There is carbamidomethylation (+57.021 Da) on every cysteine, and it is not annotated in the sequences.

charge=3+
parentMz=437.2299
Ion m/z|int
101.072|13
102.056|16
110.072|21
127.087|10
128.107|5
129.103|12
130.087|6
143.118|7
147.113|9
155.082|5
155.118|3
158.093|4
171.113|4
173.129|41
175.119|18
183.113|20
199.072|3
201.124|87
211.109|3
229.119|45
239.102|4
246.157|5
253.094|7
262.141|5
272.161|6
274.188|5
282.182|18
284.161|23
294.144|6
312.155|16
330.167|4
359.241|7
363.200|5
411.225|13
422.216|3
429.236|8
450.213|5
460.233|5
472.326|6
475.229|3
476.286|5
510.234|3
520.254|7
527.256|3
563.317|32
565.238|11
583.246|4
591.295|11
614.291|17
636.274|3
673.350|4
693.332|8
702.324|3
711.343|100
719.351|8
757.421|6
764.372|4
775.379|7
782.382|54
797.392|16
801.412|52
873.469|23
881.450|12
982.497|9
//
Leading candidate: VEVTVAPSQHDK
P(correct): 0.99
Close rivals: none close
Modified residues: none
Molecular formula: C56H92N16O20
Calculated mass: 1308.6674 Da
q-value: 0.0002
Taxon: Streptomyces rimosus
Stretches of unproven order: V1-E2, Q9-H10
Interpreted peaks:
101.072 → Q immonium
102.056 → E immonium
110.072 → H immonium
129.103 → y1-H2O
130.087 → y1-NH3
143.118 → internal VA-CO
147.113 → y1
171.113 → internal VA
201.124 → a2
211.109 → b2-H2O
229.119 → b2
253.094 → internal HD
262.141 → y2
272.161 → internal TVA
312.155 → internal EVT-H2O
330.167 → internal EVT
411.225 → b4-H2O
429.236 → b4
450.213 → internal PSQH
510.234 → y4-NH3
527.256 → y4
565.238 → internal PSQHD
614.291 → y5
693.332 → y6-H2O
711.343 → y6
764.372 → y7-H2O
782.382 → y7
881.450 → y8
982.497 → y9

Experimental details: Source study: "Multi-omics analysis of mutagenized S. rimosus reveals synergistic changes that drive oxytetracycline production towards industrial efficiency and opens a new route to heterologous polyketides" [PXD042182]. Biological source: Streptomyces rimosus subsp. rimosus. The protease here was trypsin. Data acquired on Q Exactive HF. Fragment m/z values are singly charged equivalents where a charge could be assigned, and as recorded otherwise.